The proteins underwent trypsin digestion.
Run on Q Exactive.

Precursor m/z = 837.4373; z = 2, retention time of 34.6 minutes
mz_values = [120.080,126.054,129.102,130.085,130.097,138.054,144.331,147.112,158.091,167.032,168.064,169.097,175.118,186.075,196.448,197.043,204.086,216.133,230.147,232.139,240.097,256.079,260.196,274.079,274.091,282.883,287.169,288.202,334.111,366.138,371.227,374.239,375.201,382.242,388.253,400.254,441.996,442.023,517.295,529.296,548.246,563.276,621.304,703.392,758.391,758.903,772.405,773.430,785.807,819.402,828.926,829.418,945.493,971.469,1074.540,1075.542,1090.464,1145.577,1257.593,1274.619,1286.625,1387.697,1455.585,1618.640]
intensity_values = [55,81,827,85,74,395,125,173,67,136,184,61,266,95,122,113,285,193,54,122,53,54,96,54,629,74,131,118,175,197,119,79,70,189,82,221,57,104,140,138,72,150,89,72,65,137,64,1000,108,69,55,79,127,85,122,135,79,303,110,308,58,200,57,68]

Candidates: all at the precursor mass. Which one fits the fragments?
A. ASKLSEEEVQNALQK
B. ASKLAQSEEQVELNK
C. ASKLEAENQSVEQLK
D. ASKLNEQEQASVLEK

The answer is C, ASKLEAENQSVEQLK.

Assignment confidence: 0.99
Matched peaks: y1-H2O+ = 129.10, y1-NH3+ = 130.09, y1+ = 147.11, y2+ = 260.20, b3+ = 287.17, y3-NH3+ = 371.23, b4-H2O+ = 382.24, y3+ = 388.25, b4+ = 400.25, y4+ = 517.30, b5+ = 529.30, y6+ = 703.39, y13++ = 758.39, precursor-NH3++ = 828.93, y8+ = 945.49, b9+ = 971.47, y9+ = 1074.54, y9+ isotope = 1075.54, y10+ = 1145.58, y11-NH3+ = 1257.59, y11+ = 1274.62, b12+ = 1286.63, y12+ = 1387.70